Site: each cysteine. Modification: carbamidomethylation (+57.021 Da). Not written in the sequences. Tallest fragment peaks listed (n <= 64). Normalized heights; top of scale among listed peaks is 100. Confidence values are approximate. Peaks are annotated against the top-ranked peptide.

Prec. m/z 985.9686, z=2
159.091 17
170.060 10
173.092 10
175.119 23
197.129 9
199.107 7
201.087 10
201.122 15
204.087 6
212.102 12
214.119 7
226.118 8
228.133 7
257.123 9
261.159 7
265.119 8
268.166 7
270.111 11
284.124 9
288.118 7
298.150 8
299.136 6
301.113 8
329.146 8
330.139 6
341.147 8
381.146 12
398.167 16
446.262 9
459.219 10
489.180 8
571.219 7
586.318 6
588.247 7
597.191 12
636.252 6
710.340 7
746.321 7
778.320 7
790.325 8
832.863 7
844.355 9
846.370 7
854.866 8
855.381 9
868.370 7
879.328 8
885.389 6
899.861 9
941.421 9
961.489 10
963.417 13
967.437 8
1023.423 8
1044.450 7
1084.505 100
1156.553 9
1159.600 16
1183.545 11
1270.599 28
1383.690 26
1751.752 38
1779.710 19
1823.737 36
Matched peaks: y1 +R 175.12, y9 1084.51, y11 +SV 1270.60, y12 +I 1383.69, b2 +VN 214.12, b3 +D 329.15, b4 +C 489.18, b5 +V 588.25, b5-NH3 571.22
Top hit: VNDCVISVPSYFTNAER
P(correct): 0.90
Monoisotopic mass: 1969.9204 Da
Precursor mass error: +1.2 ppm
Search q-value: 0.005

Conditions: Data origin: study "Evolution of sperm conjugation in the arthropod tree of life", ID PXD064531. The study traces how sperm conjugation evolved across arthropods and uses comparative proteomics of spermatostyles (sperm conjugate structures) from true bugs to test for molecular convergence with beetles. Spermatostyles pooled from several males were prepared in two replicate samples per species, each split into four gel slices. The sample: organism: Cuerna striata; material: spermatostyles (pooled from several males); extract: SDS-PAGE gel slice, in-gel tryptic digest; fraction: gel slice 3. Proteins were subjected to digestion with trypsin. Data were collected on Orbitrap Fusion Lumos.